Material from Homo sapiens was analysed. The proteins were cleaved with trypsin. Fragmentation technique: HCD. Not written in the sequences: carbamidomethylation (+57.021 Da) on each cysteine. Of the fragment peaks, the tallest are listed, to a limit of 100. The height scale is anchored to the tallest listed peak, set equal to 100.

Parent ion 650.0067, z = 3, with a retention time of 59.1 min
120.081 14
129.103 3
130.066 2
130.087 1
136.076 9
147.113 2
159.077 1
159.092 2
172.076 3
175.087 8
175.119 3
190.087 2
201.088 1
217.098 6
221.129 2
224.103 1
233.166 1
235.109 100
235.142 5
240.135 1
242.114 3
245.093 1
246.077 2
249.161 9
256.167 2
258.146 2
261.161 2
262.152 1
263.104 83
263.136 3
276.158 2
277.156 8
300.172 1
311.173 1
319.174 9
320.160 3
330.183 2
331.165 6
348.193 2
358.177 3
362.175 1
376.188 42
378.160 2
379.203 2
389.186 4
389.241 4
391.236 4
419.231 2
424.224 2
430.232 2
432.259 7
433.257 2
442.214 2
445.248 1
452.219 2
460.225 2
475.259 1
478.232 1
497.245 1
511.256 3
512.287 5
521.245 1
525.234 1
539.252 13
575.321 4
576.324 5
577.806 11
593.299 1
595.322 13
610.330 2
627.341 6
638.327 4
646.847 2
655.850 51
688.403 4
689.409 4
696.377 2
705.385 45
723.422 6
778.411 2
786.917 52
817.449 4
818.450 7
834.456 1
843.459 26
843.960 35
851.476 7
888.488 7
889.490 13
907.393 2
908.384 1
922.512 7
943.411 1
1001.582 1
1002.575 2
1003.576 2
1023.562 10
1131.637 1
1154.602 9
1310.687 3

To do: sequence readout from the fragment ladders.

The precursor has m/z 650.0067 and charge 3+, which gives a neutral mass of 1946.998 Da.

From the C-terminus, the y series, with water plus one proton (19.018) as its origin:
y1 175.119: +156.101 = R
y2 262.152: +87.033 = S
y3 319.174: +57.022 = G
y4 432.259: +113.085 = L/I
y5 595.322: +163.063 = Y
y6 723.422: +128.100 = K
y7 851.476: +128.054 = Q
y8 922.512: +71.036 = A
y9 1023.562: +101.050 = T
y10 1154.602: +131.040 = M
y ion 1310.687: +156.085 = a gap, perhaps R, or G + V
Gap from the last y ion to MH+: 637.32 = a stretch of undetermined residues

b series from the N-terminal end, starting value H+ (1.007):
b2 263.104: +262.097 = a gap, perhaps D + F, or M + M
b3 376.188: +113.084 = L/I
b4 539.252: +163.064 = Y
b5 638.327: +99.075 = V

Reading, N- to C-terminus: <262.097>LYV<156.085>MTAQKYLGSR (unresolved stretches are given as masses). Leu and Ile weigh the same, so both are written L.

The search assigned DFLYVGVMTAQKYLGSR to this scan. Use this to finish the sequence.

DF accounts for the 262.097 gap (calc. 262.095).
GV accounts for the 156.085 gap (calc. 156.090).
Total: 1946.992 Da calculated, 1946.998 Da from the precursor.

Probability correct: 99%
Assignments:
- 235.109: a2
- 263.104: b2
- 786.917: y14²⁺
- 655.850: y12²⁺
- 705.385: y13²⁺
- 376.188: b3
- 843.960: y15²⁺ isotope
- 843.459: y15²⁺
- 120.081: imm(F)
- 595.322: y5
- 539.252: b4
- 577.806: y10²⁺
- 1023.562: y9
- 319.174: y3
- 136.076: imm(Y)
- 1154.602: y10
- 249.161: internal-LY-CO
- 277.156: internal-LY
- 851.476: y7
- 432.259: y4
- 922.512: y8
- 627.341: y11²⁺
- 723.422: y6
- 512.287: y9²⁺
- 638.327: b5
- 389.186: internal-GVMT
- 175.119: y1
- 320.160: internal-YVG
- 1310.687: y12
- 511.256: a4
- 358.177: b3-H2O
- 348.193: a3
- 256.167: internal-VGV
- 696.377: y13-H2O²⁺
- 258.146: internal-LGS
- 424.224: internal-FLY
- 261.161: internal-FL
- 646.847: y12-H2O²⁺
- 419.231: internal-YVGV
- 610.330: a5
- 778.411: y14-NH3²⁺
- 233.166: internal-FL-CO
- 240.135: internal-LGS-H2O
- 262.152: y2
- 521.245: b4-H2O
- 834.456: y7-NH3
- 245.093: b2-H2O